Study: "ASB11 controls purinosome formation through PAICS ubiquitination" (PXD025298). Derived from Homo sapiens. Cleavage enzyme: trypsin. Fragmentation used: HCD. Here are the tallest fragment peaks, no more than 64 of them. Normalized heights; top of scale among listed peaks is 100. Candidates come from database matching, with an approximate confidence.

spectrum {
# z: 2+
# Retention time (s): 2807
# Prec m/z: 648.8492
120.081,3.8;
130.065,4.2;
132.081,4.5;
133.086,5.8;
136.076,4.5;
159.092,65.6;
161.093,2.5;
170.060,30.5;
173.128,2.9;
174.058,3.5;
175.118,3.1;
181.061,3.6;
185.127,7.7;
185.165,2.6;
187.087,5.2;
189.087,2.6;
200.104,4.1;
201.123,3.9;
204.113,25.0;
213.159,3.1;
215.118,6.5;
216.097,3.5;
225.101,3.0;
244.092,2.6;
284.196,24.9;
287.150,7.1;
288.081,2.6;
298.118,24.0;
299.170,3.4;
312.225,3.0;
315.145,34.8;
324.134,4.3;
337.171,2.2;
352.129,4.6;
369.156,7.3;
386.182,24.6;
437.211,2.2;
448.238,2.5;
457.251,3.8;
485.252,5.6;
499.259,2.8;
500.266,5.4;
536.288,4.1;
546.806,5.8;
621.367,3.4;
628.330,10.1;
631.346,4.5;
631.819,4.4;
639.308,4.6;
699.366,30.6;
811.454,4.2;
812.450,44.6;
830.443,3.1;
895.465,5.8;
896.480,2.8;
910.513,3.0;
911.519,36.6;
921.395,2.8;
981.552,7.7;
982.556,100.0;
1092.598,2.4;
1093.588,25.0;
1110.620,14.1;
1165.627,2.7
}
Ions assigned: W immonium = 159.092 | y1 = 185.127 | internal VL-28 = 185.165 | internal QA = 200.104 | internal VL = 213.159 | y2 = 284.196 | a2 = 287.150 | b2-17 = 298.118 | internal QAV = 299.170 | b2 = 315.145 | b3-17 = 369.156 | b3 = 386.182 | a4 = 457.251 | b4 = 485.252 | y4 = 500.266 | y10-18(2+) = 546.806 | y5 = 628.330 | y6 = 699.366 | y7 = 812.450 | y8 = 911.519 | y9 = 982.556 | y10-18 = 1092.598 | y10-17 = 1093.588 | y10 = 1110.620
Likeliest peptide: WQAVLAQTDVR(+10) (near certain)
PTMs: a heavy SILAC label on R11
Chemical formula: C51[13C]6H91N13[15N]4O17
Monoisotopic mass: 1295.6862 Da
Precursor mass error: -1.8 ppm
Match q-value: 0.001
From protein: Plectin (PLEC, Q15149)
Location: 1325-1335
Observed mass: 1295.684 Da